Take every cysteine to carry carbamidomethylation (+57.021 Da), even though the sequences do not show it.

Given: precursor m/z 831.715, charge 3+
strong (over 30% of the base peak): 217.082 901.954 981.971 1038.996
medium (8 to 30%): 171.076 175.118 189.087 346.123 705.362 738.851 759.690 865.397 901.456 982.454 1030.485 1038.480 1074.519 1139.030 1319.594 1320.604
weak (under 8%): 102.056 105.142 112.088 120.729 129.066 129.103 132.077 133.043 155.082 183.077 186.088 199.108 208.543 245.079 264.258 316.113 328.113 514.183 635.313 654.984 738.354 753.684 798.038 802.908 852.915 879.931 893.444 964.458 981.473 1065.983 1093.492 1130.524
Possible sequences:
- TDEANCPTKRPEEVCGPTQFR at M+1 (0.80)
- TDEAN[Deamidated]CPTKRPEEVCGPTQFR (0.05)
The 1 Da shift has two readings: isotope or deamidation.
Protein match: Basement membrane-specific heparan sulfate proteoglycan core protein (HSPG2, P98160)
Position in protein: 354-374
Observed mass: 2492.123 Da (M+1 peak)
What each peak is for the first candidate: immonium E (102.056); immonium C(cam) (133.043); y1 (175.118); a2 (189.087); b2 (217.082); internal DEA (316.113); b3-H2O (328.113); b3 (346.123); b5-NH3 (514.183); y6 (705.362); y12²⁺ (738.354); y12²⁺ 13C (738.851); y14²⁺ (852.915); y7 (865.397); y15²⁺ (901.456); y15²⁺ 13C (901.954); y8 (964.458); y16²⁺ (981.473); y16²⁺ 13C (981.971); y17²⁺ (1038.480); y9 (1093.492); y11 (1319.594); y11 13C (1320.604)

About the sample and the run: This one is from Homo sapiens. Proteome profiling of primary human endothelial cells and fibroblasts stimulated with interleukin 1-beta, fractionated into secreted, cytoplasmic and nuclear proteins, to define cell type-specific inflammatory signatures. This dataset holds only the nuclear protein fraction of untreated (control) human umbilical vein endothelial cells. The sample: strain: primary human umbilical vein endothelial cells (HUVEC); material: cells; extract: nuclear protein fraction; treatment: untreated control; method: Q Exactive, data-dependent label-free. Proteolytic enzyme: trypsin. The data were collected using HCD fragmentation.